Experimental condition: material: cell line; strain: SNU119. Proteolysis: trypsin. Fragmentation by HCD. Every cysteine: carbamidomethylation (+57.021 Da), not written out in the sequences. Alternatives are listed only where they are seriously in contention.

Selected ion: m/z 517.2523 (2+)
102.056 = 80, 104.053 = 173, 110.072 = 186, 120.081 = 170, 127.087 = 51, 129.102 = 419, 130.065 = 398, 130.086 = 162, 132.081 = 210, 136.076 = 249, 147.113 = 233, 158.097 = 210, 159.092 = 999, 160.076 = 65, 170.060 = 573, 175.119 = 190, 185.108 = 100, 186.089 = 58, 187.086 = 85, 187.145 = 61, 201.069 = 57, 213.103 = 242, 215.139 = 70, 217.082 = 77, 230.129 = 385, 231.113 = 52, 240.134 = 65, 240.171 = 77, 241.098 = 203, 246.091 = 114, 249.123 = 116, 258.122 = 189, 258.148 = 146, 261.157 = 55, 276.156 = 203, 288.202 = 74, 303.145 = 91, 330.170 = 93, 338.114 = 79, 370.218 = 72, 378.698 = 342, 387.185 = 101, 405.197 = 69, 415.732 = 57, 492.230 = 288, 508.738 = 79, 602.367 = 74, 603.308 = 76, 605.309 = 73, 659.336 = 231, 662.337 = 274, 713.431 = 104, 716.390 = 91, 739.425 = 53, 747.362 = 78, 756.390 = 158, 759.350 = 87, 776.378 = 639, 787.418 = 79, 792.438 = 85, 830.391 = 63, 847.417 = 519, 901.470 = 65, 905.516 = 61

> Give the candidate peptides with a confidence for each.
WANGLSEEK (prob. 99%)

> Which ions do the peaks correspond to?
imm(E) 102.056
y1-H2O 129.102
y1-NH3 130.086
y1 147.113
imm(W) 159.092
int AN 186.089
int SE 217.082
a2 230.129
b2 258.122
y2-H2O 258.148
y2 276.156
y3-H2O 387.185
y3 405.197
y4 492.230
precursor-NH3++ 508.738
y5 605.309
y6 662.337
y7-NH3 759.350
y7 776.378
y8-NH3 830.391
y8 847.417